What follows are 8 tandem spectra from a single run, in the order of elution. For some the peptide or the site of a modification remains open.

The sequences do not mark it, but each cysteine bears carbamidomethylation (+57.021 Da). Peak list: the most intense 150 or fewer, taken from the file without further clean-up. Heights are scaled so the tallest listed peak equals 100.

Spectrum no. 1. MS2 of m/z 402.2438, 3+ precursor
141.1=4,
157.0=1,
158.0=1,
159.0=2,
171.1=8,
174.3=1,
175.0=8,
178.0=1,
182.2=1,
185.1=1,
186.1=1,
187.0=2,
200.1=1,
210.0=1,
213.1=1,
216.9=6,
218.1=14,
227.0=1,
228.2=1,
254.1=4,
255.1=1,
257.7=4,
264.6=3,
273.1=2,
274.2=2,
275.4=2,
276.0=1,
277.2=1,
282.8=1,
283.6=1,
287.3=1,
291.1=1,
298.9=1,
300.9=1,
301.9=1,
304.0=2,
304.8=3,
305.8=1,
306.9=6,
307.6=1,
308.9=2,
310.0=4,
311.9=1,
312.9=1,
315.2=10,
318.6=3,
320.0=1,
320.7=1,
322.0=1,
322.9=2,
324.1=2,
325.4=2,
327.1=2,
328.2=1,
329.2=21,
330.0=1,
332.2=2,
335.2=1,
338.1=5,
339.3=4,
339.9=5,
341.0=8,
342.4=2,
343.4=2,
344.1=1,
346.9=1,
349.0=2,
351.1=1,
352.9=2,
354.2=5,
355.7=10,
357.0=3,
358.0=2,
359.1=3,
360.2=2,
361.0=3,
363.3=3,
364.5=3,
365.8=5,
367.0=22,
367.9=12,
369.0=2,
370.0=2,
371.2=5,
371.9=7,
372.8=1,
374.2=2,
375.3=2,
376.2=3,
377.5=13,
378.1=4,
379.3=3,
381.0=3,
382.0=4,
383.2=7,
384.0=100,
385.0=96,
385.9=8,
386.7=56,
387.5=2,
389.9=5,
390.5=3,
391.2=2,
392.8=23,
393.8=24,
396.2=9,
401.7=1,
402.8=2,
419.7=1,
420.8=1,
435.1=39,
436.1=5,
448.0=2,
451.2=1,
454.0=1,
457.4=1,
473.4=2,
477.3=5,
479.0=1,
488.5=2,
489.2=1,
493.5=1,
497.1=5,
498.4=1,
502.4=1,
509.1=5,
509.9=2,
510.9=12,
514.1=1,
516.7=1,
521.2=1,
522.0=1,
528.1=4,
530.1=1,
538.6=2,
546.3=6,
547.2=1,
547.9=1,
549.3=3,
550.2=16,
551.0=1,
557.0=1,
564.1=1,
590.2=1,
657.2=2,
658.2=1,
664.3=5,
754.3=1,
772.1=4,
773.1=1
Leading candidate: no peptide assigned

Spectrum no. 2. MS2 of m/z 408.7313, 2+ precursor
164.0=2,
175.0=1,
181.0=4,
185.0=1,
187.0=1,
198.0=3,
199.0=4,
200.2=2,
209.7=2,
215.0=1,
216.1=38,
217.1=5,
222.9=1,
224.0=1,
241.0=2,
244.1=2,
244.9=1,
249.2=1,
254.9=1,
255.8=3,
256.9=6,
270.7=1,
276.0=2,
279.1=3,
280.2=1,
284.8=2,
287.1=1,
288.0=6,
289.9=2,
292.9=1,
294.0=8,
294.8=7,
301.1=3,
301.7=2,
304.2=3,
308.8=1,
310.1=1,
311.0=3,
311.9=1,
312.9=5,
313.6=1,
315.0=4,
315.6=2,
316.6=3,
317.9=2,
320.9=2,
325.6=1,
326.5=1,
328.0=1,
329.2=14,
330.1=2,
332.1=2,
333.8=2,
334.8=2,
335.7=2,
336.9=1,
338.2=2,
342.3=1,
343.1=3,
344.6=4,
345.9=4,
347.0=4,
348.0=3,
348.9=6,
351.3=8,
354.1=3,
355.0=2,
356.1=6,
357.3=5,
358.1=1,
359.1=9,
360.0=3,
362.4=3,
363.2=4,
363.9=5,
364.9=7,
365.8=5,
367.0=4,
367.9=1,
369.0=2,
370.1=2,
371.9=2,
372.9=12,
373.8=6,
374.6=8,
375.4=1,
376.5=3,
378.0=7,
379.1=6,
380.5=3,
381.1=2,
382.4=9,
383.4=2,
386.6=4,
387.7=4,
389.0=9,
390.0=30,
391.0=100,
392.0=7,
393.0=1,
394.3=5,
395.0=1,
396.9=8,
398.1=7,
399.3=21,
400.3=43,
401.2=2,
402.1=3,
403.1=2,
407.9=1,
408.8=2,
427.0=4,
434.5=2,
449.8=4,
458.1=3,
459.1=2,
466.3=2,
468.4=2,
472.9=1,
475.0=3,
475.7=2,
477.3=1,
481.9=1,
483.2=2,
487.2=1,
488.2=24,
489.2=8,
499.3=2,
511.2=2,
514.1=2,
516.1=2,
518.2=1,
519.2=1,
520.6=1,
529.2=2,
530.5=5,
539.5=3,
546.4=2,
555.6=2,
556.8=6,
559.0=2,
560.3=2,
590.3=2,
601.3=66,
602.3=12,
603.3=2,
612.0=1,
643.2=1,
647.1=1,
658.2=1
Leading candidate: SQLEALR, 25%; else SQIEALR, 25%
What each peak is (best match): 359.1 is y3, 488.2 is y4, 601.3 is y5, 216.1 is b2, 329.2 is b3, 458.1 is b4, 198.0 is b2-H2O, 199.0 is b2-NH3, 489.2 is y4+i, 602.3 is y5+i

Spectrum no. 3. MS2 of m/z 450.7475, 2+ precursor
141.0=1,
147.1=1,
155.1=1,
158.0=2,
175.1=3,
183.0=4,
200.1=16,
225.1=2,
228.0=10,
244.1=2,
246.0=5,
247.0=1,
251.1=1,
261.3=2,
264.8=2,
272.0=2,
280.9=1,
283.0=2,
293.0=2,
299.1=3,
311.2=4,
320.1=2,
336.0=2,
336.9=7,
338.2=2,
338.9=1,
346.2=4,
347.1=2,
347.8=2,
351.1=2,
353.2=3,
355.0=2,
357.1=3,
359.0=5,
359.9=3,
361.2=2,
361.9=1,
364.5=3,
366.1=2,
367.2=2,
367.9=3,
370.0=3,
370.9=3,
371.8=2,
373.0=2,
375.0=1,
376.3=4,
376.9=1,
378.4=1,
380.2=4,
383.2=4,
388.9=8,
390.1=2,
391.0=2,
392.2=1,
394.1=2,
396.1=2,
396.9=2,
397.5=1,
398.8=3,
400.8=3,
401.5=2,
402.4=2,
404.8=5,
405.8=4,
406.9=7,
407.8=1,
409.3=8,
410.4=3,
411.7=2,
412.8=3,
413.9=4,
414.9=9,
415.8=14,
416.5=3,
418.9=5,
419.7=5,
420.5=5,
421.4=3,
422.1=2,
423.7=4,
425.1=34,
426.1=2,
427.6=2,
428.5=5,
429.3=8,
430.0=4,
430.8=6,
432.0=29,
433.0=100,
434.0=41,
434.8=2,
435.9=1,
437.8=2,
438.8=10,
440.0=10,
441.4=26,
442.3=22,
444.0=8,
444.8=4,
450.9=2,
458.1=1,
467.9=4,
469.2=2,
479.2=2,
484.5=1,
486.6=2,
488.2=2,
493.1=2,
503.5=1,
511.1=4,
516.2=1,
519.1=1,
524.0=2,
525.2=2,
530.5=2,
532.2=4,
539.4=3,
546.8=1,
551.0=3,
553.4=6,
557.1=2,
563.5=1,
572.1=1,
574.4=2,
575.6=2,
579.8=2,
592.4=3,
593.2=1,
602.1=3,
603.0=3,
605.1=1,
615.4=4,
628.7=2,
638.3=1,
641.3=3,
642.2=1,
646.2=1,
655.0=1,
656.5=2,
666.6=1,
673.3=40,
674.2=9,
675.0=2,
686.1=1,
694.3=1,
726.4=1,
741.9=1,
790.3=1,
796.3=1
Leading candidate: NIANEIAR, 75%
What each peak is: 175.1 is y1, 246.0 is y2, 488.2 is y4, 673.3 is y6, 228.0 is b2, 299.1 is b3, 200.1 is a2, 674.2 is y6+i

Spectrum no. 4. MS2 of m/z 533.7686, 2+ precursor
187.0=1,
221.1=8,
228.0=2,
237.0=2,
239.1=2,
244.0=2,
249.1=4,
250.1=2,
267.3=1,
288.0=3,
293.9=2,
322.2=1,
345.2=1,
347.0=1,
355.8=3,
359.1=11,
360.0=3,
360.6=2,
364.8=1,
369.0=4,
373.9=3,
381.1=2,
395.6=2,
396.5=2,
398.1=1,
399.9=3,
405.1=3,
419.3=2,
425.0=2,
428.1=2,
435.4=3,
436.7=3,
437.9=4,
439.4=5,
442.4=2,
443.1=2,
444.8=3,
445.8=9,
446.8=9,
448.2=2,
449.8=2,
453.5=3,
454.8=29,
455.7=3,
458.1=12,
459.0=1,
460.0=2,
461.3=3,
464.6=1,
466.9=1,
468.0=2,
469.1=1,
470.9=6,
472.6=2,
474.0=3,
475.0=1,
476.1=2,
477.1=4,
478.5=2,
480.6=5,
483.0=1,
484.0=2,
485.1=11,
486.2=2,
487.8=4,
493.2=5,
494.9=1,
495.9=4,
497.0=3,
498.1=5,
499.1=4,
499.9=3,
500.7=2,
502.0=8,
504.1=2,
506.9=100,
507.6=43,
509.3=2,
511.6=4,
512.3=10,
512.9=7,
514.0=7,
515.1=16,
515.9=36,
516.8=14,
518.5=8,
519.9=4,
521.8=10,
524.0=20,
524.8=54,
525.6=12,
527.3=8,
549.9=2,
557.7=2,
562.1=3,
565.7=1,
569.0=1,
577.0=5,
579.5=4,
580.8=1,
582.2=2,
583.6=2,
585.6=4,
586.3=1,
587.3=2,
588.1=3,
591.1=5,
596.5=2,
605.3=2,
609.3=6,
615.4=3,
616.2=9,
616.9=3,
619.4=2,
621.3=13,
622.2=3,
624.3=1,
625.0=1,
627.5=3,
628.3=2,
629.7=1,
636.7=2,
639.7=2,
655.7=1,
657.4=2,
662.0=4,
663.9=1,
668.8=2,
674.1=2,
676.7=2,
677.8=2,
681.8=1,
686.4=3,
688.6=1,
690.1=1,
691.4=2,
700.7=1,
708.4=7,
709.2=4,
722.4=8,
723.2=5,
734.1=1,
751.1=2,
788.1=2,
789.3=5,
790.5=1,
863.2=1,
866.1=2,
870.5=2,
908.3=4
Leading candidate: SAWTYVPSR, 55%
What each peak is: 359.1 is y3, 458.1 is y4, 621.3 is y5, 722.4 is y6, 908.3 is y7, 454.8 is y7^2, 609.3 is b5, 591.1 is b5-H2O, 445.8 is y7-H2O^2 or b4, 524.8 is p-H2O^2, 360.0 is y3+i, 459.0 is y4+i, 622.2 is y5+i

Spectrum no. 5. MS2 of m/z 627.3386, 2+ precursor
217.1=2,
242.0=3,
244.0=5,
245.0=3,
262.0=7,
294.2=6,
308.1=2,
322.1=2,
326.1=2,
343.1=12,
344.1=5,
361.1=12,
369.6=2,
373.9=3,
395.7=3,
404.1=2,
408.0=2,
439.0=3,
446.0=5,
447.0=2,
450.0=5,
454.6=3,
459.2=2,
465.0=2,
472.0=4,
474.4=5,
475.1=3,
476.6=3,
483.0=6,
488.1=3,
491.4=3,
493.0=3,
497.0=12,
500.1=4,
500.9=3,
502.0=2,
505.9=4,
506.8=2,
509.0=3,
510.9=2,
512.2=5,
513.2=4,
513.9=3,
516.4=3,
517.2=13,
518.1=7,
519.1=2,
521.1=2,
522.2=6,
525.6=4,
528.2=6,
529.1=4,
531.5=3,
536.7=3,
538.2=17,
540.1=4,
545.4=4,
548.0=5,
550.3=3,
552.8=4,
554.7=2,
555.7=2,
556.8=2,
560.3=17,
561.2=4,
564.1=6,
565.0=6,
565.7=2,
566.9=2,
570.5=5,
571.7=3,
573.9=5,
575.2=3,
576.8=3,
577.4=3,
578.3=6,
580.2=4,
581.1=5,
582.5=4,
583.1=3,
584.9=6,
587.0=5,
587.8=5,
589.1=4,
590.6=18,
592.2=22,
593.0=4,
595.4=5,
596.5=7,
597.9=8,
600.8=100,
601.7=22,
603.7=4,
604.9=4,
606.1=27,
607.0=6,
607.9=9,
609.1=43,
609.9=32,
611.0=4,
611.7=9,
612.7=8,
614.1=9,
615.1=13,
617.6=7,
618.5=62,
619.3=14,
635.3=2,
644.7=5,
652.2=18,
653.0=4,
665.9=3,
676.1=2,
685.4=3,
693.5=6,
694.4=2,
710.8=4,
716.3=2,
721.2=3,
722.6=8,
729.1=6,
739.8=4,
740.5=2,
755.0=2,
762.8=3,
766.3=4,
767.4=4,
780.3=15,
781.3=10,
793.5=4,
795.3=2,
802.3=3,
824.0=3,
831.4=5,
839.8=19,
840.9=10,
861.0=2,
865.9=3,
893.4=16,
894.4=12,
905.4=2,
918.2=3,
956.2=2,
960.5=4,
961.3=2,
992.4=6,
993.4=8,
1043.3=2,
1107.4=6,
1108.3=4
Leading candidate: CTVIKNPFFK, 90%
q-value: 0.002
What each peak is: 294.2 is y2, 538.2 is y4, 652.2 is y5, 780.3 is y6, 893.4 is y7, 497.0 is y8^2, 262.0 is b2, 361.1 is b3, 716.3 is b6, 244.0 is b2-H2O, 343.1 is b3-H2O, 795.3 is b7-H2O, 618.5 is p-H2O^2, 653.0 is y5+i, 781.3 is y6+i

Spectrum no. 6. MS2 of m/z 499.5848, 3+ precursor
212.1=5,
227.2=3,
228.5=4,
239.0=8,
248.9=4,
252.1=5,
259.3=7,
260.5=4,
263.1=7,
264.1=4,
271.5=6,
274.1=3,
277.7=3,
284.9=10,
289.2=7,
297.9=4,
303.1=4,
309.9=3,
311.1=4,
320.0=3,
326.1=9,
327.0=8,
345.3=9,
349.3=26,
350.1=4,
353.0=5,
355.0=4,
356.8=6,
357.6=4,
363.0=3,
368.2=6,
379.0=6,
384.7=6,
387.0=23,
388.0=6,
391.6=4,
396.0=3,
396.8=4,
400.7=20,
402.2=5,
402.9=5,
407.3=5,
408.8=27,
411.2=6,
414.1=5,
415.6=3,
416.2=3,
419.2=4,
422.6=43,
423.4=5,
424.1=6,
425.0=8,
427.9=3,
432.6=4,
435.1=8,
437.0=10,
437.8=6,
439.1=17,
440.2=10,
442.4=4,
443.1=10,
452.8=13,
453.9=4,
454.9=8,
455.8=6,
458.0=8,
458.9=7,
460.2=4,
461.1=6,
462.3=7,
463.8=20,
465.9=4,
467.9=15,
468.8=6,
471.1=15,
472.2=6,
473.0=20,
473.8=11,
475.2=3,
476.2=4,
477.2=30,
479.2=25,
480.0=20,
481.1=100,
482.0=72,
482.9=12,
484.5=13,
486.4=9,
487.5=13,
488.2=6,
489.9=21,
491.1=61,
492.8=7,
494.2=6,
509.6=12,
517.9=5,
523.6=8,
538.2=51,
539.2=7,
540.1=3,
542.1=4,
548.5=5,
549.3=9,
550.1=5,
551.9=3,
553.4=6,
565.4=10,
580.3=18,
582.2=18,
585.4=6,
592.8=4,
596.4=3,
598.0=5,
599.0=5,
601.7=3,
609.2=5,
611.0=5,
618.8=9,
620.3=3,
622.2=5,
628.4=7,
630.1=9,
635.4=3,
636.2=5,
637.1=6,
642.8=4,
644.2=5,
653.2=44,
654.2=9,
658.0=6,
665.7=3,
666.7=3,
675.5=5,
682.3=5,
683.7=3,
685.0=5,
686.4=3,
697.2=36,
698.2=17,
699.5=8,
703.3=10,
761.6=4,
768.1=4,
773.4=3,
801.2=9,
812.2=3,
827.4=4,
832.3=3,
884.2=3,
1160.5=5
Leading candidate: FLHLADFDDYIK, 95%
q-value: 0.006
What each peak is: 538.2 is y4, 653.2 is y5, 400.7 is y6^2, 618.8 is y10^2, 582.2 is b5, 697.2 is b6, 349.3 is b6^2, 422.6 is b7^2, 471.1 is b8-H2O^2, 539.2 is y4+i, 654.2 is y5+i, 698.2 is b6+i

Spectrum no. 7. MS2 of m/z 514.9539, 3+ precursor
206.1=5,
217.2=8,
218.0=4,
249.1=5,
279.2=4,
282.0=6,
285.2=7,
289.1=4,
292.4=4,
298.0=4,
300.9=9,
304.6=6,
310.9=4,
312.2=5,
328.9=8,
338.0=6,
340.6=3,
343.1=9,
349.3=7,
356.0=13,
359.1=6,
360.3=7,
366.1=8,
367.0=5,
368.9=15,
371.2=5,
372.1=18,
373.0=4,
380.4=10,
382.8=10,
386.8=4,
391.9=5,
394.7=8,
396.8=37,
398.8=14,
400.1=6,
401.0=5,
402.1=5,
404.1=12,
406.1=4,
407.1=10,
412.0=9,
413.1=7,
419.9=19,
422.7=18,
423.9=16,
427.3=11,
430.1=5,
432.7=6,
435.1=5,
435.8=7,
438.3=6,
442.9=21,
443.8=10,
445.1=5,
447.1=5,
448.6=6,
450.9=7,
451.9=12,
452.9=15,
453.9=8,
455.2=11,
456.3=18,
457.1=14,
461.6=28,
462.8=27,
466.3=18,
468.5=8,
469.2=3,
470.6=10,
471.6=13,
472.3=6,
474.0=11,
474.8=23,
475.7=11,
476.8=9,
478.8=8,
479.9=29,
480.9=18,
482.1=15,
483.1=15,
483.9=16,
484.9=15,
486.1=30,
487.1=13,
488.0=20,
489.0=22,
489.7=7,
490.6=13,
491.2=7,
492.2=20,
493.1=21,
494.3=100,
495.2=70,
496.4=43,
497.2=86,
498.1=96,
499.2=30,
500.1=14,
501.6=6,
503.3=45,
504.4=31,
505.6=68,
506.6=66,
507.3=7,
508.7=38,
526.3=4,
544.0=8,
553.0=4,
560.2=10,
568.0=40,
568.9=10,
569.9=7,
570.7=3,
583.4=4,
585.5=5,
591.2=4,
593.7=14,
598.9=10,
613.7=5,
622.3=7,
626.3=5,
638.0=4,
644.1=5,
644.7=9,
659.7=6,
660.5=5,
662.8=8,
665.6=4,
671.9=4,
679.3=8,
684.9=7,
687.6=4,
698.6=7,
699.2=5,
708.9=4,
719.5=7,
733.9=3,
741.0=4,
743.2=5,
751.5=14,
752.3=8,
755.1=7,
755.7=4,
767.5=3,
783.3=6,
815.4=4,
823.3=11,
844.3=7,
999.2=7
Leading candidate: no confident match

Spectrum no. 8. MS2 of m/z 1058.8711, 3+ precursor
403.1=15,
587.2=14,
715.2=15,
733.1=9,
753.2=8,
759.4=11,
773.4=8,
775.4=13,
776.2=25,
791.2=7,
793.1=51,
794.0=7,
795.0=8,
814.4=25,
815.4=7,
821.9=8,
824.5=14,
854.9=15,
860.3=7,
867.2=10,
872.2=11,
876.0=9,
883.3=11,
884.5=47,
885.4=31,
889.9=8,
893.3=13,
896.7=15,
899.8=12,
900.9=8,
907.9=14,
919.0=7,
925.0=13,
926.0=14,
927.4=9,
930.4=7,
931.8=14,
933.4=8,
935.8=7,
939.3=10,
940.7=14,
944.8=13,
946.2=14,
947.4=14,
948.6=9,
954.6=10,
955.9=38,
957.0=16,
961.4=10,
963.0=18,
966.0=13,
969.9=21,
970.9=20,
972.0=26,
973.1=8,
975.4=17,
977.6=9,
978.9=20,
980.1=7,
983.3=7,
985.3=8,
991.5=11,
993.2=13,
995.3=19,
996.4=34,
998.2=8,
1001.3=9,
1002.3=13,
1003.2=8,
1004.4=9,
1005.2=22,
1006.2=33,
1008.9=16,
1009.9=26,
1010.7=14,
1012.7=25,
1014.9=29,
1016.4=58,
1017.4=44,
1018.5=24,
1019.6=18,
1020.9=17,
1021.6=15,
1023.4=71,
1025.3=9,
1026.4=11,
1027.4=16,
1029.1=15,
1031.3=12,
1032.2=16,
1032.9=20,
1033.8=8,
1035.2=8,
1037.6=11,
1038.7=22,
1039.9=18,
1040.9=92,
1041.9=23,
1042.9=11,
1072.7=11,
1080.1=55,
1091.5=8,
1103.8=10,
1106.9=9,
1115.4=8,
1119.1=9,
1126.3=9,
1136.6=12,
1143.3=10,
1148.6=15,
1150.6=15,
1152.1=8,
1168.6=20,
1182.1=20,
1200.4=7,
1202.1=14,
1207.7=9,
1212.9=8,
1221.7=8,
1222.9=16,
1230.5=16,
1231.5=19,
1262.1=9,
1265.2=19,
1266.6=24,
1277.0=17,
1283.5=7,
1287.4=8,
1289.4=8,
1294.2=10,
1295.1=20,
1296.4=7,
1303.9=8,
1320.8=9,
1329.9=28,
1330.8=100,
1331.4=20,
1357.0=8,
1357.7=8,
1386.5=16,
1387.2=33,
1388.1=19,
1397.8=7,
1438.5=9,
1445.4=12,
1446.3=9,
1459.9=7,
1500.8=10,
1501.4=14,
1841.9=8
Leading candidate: VAISGEDTSGVPLEDLQQASSYLVQALDIR, 70%
What each peak is: 403.1 is y3, 587.2 is y5, 715.2 is y6, 814.4 is y7, 927.4 is y8, 1080.1 is y19^2, 773.4 is b8, 860.3 is b9, 1016.4 is b11, 955.9 is b19^2, 1230.5 is b24^2, 1500.8 is b29^2, 1115.4 is b22-H2O^2, 815.4 is y7+i, 1017.4 is b11+i

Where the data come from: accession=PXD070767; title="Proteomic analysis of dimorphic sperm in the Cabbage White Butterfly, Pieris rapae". Taxon: Pieris rapae rapae. The study characterizes the sperm proteome of the Cabbage White butterfly, comparing fertilizing eupyrene sperm with anucleate apyrene sperm. Sperm morphs were separated by panning from wild-caught adult males, pooled three males per biological replicate (six per morph), and analyzed label-free with technical replicates. Experimental condition: health: wild-caught adult male. Digestion: trypsin. Mass spectrometer: Orbitrap Fusion Lumos. Fragmentation method: CID. Fragment m/z values are accurate only to about 0.5.